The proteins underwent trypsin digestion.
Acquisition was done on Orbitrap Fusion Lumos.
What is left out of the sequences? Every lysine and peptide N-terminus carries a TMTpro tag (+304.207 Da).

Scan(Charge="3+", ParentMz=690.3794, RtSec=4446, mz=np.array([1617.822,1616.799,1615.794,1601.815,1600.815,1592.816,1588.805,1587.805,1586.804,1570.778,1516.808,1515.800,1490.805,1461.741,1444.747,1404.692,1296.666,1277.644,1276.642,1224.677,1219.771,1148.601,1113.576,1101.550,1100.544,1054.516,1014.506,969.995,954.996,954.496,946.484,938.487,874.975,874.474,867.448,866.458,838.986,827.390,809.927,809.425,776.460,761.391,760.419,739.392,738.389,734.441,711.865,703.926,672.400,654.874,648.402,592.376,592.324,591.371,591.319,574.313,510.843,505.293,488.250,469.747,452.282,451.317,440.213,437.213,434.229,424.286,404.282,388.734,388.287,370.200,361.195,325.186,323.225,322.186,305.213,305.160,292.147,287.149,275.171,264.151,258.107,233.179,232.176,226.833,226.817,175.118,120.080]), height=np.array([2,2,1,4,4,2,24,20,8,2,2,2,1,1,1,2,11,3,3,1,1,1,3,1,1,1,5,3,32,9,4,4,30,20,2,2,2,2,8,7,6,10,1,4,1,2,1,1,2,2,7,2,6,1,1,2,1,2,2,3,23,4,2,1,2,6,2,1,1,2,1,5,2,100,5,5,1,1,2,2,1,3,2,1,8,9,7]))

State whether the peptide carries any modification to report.
No, none.

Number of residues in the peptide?
Residue count: 14.

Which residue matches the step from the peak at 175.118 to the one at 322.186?
Subtraction gives 147.068, which matches the residue mass of phenylalanine (F) (147.068).

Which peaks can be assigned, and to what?
  120.080 imm. F
  175.118 y1
  305.160 y2-NH3
  305.213 whole tag
  322.186 y2
  325.186 internal-PVQ
  424.286 a1
  437.213 y3
  440.213 internal-PNLD
  452.282 b1
  488.250 internal-PVQY
  648.402 b3
  654.874 b8^2
  760.419 b10^2
  761.391 y6
  776.460 b4
  809.425 y13^2
  809.927 y13^2+i
  874.474 b12^2
  874.975 b12^2+i
  1014.506 y8-NH3
  1113.576 y9-NH3
  1276.642 y10-NH3
  1277.644 y10-NH3+i
  1404.692 y11-NH3
  1600.815 y13-NH3
  1601.815 y13-NH3+i

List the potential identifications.
FPVQYVNRPNLDFR, firm